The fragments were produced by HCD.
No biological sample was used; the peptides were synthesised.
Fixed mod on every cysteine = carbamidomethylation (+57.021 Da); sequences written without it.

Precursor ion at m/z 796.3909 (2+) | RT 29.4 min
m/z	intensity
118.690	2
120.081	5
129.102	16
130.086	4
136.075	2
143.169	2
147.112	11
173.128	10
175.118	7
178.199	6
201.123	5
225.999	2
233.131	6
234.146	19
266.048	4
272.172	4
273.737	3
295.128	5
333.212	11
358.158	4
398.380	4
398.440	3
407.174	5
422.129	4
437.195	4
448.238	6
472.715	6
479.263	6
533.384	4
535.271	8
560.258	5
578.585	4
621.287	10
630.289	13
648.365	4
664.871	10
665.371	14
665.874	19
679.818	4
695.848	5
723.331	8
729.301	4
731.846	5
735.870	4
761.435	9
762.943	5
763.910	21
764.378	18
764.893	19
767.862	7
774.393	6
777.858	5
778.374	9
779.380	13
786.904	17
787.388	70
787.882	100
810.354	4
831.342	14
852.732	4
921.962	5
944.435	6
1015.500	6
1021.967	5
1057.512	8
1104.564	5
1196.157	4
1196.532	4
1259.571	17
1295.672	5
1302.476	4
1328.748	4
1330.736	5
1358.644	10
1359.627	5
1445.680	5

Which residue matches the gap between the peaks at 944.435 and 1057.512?
Subtraction gives 113.077, which matches the residue mass of leucine or isoleucine (L/I) (113.084).

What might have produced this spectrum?
QCRSSPDLLSDVSK
Reliability: very strong, 99%

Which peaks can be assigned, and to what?
| m/z | ion |
|---|---|
| 147.112 | y1 |
| 234.146 | y2 |
| 333.212 | y3 |
| 448.238 | y4 |
| 535.271 | y5 |
| 648.365 | y6 |
| 761.435 | y7 |
| 831.342 | b7 |
| 944.435 | b8 |
| 472.715 | b8 2+ |
| 1057.512 | b9 |
| 1259.571 | b11 |
| 630.289 | b11 2+ |
| 1358.644 | b12 |
| 679.818 | b12 2+ |
| 1445.680 | b13 |
| 723.331 | b13 2+ |
| 129.102 | y1-H2O |
| 130.086 | y1-NH3 |
| 407.174 | b7-H2O 2+ |
| 621.287 | b11-H2O 2+ |
| 787.388 | p-H2O 2+ |
| 787.882 | p-NH3 2+ |
| 173.128 | internal LS-CO |
| 201.123 | internal LS |

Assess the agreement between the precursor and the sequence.
Theory gives m/z 796.3909; the error is then 0.0 ppm.